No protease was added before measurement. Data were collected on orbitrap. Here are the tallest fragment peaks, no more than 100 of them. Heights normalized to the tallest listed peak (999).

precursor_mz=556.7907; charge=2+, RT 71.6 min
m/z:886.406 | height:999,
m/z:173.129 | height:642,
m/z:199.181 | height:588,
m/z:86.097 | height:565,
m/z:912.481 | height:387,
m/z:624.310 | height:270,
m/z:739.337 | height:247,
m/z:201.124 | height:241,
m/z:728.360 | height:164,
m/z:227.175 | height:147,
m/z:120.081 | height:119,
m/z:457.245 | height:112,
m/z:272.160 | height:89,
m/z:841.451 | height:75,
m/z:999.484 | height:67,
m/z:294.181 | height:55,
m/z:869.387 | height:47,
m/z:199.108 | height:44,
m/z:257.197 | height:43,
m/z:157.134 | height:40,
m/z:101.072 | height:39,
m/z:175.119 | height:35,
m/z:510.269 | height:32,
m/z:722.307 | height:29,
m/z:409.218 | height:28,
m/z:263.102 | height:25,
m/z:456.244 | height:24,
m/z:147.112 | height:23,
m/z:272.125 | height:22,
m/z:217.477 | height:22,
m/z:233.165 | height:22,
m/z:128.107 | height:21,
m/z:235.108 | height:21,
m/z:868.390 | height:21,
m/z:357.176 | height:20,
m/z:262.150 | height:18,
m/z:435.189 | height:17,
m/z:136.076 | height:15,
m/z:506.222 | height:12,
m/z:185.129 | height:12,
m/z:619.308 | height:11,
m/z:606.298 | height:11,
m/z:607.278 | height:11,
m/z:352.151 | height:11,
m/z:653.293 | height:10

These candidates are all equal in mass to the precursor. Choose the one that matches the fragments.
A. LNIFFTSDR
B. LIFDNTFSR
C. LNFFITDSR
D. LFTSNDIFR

It is B, LIFDNTFSR. Matches among the b and y ions: 2 for A, 9 for B, 3 for C and 2 for D.

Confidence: 0.99
Annotated peaks:
  886.406 y7+
  199.181 a2+
  86.097 imm(L/I)
  624.310 y5+
  739.337 y6+
  227.175 b2+
  120.081 imm(F)
  999.484 y8+
  869.387 y7-NH3+
  175.119 y1+
  510.269 y4+
  722.307 y6-NH3+
  409.218 y3+
  263.102 internal-FD
  235.108 internal-FS
  868.390 y7-H2O+
  262.150 y2+
  435.189 y7-NH3++
  606.298 y5-H2O+
  607.278 y5-NH3+